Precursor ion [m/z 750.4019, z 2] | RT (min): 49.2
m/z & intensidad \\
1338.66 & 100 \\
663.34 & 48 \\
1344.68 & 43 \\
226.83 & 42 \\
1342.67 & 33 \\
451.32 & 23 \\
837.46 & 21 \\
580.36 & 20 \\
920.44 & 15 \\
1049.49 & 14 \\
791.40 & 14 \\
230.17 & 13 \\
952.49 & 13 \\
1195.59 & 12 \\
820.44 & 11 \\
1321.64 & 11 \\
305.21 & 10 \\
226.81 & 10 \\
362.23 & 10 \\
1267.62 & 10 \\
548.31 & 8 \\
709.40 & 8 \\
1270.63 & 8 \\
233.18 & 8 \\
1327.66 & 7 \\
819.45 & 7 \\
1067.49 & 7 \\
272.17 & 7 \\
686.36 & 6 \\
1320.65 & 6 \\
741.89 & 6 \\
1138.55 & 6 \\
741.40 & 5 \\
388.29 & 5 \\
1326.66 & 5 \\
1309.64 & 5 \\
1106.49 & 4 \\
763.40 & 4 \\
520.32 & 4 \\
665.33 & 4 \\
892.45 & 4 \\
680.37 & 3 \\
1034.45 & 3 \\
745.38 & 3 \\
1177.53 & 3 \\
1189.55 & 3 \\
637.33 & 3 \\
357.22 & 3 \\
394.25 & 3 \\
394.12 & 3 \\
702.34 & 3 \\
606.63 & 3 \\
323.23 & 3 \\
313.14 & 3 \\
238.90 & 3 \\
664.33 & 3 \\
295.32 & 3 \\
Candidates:
1) [TMTpro]-GWDQEEK[TMTpro] (confident, 99%)
Precursor mass error: -1.4 ppm | Explained intensity: 39%
Annotated peaks:
305.21	tag ion
362.23	b1
451.32	y1
520.32	a2
548.31	b2
580.36	y2
663.34	b3
709.40	y3
741.40	parent-H2O++
741.89	parent-NH3++
763.40	a4
791.40	b4
819.45	y4-H2O
820.44	y4-NH3
837.46	y4
920.44	b5
952.49	y5
1049.49	b6
1138.55	y6

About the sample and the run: Proteins were digested with trypsin. The peptides were measured on Orbitrap Fusion Lumos.